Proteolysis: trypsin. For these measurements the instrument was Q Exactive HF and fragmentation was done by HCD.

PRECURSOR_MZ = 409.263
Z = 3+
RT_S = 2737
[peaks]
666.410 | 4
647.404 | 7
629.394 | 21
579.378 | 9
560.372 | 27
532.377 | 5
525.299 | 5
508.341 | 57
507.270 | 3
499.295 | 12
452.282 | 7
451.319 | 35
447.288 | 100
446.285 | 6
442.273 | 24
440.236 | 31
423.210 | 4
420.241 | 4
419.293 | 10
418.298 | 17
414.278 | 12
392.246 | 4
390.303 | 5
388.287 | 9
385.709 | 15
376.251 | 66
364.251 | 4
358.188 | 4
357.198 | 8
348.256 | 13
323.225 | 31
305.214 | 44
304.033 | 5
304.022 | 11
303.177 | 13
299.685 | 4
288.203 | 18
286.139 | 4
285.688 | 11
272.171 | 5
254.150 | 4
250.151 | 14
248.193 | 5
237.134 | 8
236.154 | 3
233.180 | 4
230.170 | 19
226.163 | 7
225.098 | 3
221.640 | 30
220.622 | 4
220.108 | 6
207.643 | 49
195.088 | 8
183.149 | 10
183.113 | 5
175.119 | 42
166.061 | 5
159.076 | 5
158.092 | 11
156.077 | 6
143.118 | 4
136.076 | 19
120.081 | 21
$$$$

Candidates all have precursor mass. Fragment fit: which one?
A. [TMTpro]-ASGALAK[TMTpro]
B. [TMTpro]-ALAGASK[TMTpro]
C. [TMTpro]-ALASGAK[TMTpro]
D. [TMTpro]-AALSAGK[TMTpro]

Candidate D: [TMTpro]-AALSAGK[TMTpro].

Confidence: almost certain, 99%
Marked peaks:
226.163: y(1)++
305.214: whole tag
348.256: a(1)
376.251: b(1)
419.293: a(2)
447.288: b(2)
451.319: y(1)
508.341: y(2)
532.377: a(3)
560.372: b(3)
579.378: y(3)
629.394: b(4)-H2O
647.404: b(4)
666.410: y(4)